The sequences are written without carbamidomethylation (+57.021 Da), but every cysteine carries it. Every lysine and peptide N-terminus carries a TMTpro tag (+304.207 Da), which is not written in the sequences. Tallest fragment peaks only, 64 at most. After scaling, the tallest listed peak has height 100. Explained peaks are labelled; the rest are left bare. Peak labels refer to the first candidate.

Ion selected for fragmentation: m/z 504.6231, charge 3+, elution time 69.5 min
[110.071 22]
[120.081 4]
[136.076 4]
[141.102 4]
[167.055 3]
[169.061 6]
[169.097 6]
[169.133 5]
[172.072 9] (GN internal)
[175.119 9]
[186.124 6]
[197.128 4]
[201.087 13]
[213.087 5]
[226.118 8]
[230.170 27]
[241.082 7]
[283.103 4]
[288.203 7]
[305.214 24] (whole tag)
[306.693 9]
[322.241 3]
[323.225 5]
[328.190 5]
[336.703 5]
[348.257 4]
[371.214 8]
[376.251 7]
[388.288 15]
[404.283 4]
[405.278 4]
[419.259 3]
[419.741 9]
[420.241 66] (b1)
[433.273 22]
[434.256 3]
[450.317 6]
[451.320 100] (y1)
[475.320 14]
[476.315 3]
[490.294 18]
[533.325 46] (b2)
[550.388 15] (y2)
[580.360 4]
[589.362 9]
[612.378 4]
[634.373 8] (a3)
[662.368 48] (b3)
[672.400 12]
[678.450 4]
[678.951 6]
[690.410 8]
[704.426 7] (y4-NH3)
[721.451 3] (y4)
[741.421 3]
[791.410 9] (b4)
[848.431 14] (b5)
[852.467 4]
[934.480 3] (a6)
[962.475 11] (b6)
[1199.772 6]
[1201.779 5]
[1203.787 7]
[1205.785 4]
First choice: DIEEGNVK
Estimated probability: 0.99
Calculated monoisotopic mass: 1510.8488 Da | Mass error: -0.9 ppm | Cleavages seen: 7 of 7 | Taxon: Homo sapiens

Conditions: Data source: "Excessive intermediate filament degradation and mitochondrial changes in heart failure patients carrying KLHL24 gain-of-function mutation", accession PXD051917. The biological material was derived from Homo sapiens. Proteins were proteolysed with trypsin. The spectra come from Orbitrap Exploris 480, and fragmentation was by HCD.